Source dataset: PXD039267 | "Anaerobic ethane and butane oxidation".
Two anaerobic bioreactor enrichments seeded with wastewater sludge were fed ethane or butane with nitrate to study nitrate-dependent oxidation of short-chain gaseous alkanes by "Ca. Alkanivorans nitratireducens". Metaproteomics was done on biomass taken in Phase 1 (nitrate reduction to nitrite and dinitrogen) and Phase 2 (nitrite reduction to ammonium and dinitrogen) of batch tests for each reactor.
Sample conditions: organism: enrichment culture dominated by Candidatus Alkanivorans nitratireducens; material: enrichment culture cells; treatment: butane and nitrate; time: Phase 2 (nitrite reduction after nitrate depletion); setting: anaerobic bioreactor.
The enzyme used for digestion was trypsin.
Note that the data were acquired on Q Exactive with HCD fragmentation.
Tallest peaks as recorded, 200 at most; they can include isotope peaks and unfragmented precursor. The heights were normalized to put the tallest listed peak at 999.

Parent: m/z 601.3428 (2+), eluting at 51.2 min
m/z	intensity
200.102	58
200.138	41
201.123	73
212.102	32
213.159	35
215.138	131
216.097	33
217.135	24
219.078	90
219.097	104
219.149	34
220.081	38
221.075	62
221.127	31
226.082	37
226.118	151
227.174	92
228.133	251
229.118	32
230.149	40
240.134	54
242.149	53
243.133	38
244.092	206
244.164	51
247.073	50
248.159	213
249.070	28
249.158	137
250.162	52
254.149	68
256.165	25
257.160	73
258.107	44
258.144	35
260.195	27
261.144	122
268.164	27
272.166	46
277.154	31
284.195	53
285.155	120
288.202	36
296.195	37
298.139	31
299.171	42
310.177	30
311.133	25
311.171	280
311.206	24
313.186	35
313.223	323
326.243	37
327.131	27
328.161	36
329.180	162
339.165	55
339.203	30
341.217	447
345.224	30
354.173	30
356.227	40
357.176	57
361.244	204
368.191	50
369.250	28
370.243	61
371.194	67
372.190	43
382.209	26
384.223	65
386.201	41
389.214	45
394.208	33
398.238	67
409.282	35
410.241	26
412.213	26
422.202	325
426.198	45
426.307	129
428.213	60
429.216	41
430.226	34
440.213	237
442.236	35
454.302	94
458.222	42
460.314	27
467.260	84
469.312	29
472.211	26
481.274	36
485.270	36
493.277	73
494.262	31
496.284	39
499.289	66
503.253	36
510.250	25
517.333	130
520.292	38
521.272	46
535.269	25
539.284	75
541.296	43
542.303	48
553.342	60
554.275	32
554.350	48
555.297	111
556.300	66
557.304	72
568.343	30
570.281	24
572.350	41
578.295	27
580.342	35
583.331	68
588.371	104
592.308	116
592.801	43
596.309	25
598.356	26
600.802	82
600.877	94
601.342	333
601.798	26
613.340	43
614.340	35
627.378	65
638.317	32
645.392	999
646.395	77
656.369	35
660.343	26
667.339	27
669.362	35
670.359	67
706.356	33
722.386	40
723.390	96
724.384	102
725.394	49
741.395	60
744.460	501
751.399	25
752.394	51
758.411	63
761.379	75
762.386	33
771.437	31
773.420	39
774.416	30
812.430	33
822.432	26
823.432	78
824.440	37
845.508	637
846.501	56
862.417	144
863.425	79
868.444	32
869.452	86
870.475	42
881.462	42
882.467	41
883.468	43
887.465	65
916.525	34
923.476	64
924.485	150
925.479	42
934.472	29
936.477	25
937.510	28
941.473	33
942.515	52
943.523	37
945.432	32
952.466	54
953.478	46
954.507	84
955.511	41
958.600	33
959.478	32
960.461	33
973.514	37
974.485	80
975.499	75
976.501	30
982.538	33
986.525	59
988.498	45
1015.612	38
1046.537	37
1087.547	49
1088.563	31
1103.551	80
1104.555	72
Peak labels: 248.159 (y2); 361.244 (y3); 460.314 (y4); 517.333 (y5); 588.371 (y6); 645.392 (y7); 744.460 (y8); 845.508 (y9); 958.600 (y10); 1015.612 (y11); 244.092 (b3); 357.176 (b4); 458.222 (b5); 230.149 (y2-H2O); 627.378 (y7-H2O); 226.082 (b3-H2O); 339.165 (b4-H2O); 440.213 (b5-H2O); 539.284 (b6-H2O); 667.339 (b8-H2O); 823.432 (b10-H2O); 216.097 (a3); 329.180 (a4); 430.226 (a5); 601.342 (prec(2+)); 228.133 (int(GGL)); 240.134 (int(TVG-H2O)); 258.144 (int(TVG)); 285.155 (int(VGAG)); 341.217 (int(AGVI)); 646.395 (y7+i); 824.440 (b10-H2O+i)
Candidate sequences:
  EGGLTVGAGVITK, probability 99%
Modifications: none
Error: -0.3 ppm
Explained intensity: 37%
Cleavages seen: 10 of 12
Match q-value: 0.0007
Precursor neutral mass: 1200.671 Da
Residues the ladder does not order: E1-G2, T12-K13